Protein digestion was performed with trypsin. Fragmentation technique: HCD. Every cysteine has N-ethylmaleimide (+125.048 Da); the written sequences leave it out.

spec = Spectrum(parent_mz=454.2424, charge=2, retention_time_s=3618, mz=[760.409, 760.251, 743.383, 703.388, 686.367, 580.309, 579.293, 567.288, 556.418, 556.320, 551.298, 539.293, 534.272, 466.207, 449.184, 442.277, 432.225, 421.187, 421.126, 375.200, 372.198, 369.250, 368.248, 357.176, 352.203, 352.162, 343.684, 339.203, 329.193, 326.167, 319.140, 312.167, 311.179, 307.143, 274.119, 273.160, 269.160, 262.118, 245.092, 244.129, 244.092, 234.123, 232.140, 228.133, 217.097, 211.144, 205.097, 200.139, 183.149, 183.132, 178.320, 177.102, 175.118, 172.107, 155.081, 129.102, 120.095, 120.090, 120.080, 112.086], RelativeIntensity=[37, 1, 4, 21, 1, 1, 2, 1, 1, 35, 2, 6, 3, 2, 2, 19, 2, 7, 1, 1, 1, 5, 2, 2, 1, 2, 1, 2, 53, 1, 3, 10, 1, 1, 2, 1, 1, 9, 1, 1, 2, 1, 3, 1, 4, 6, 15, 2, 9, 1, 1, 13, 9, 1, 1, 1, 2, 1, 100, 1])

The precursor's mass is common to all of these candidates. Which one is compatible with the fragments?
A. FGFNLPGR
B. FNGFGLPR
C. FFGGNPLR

Chosen: A (FGFNLPGR). Counting the matched b and y ions gives 11 for A, 6 for B and 4 for C.

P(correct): 0.99
Annotated peaks: y(1) +R 175.118, y(2) +G 232.140, y(3) +P 329.193, y(4) +L 442.277, y(5) +N 556.320, y(6) +F 703.388, y(7) +G 760.409, b(2) +FG 205.097, b(3) +F 352.162, b(4) +N 466.207, b(5) +L 579.293, y(3)-NH3 312.167, y(5)-NH3 539.293, y(6)-NH3 686.367, y(6)-NH3^2 343.684, y(7)-NH3 743.383, y(7)-NH3^2 372.198, b(4)-NH3 449.184, a(2) 177.102, a(5) 551.298, internal PG 155.081, internal LP-CO 183.149, internal NL-CO 200.139, internal LP 211.144, internal NL 228.133, internal FN-CO 234.123, internal FN 262.118, internal GFN 319.140, internal FNL 375.200, internal GFNL 432.225, immonium R-NH3 112.086, immonium F 120.080